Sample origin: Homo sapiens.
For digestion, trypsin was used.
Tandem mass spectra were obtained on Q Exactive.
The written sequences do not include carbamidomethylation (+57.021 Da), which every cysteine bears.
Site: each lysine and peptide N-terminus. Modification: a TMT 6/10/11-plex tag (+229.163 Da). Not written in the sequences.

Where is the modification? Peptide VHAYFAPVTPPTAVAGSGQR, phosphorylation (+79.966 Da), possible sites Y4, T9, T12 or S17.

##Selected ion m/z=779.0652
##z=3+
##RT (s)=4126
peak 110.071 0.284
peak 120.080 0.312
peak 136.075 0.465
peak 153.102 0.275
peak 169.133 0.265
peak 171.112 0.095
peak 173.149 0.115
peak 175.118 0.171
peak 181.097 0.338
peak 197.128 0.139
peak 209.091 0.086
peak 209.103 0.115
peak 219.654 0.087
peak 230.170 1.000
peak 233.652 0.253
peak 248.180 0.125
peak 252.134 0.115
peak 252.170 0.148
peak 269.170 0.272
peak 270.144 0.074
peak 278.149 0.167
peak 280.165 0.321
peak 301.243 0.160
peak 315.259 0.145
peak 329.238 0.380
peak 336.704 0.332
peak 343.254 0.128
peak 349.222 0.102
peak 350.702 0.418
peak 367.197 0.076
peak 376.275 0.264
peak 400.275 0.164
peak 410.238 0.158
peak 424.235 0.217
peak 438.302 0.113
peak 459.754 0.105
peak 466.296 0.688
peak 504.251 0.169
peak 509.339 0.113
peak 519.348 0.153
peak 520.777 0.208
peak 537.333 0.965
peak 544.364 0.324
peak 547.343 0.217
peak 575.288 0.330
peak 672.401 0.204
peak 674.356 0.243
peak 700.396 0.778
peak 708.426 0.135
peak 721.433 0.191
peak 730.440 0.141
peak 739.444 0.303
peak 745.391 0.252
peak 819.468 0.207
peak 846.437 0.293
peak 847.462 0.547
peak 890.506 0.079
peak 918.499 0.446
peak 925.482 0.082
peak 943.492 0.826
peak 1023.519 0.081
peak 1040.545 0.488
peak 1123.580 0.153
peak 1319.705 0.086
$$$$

The residue carrying it is T9: VHAYFAPVT(ph)PPTAVAGSGQR. The signal assigned to y9 at 846.437, y10 at 943.492 and y11 at 1040.545 is compatible with T9 and not with T12. The observation of b4 at 700.396, b5 at 847.462 and b6 at 918.499 is consistent with T9 and inconsistent with Y4. Ion(s) y6 at 575.288, y10 at 943.492 and y11 at 1040.545: match for T9, no match for S17.

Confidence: near certain
Identified fragments:
* 110.071 = imm H
* 120.080 = imm F
* 136.075 = imm Y
* 169.133 = internal PV-28
* 171.112 = internal AV
* 175.118 = y1
* 197.128 = internal PV
* 209.103 = internal HA
* 230.170 = cleaved tag
* 233.652 = b2^2
* 252.134 = internal PTA-18
* 269.170 = b3^2
* 270.144 = internal PTA
* 301.243 = a1
* 329.238 = b1
* 350.702 = b4^2
* 367.197 = internal PPTA
* 424.235 = b5^2
* 438.302 = a2
* 459.754 = b6^2
* 466.296 = b2
* 504.251 = y5
* 509.339 = a3
* 520.777 = y11^2
* 537.333 = b3
* 575.288 = y6
* 672.401 = a4
* 674.356 = y7
* 700.396 = b4
* 745.391 = y8
* 819.468 = a5
* 846.437 = y9
* 847.462 = b5
* 890.506 = a6
* 918.499 = b6
* 925.482 = y10-18
* 943.492 = y10
* 1023.519 = y11-17
* 1040.545 = y11
* 1123.580 = y12-98
* 1319.705 = y14-98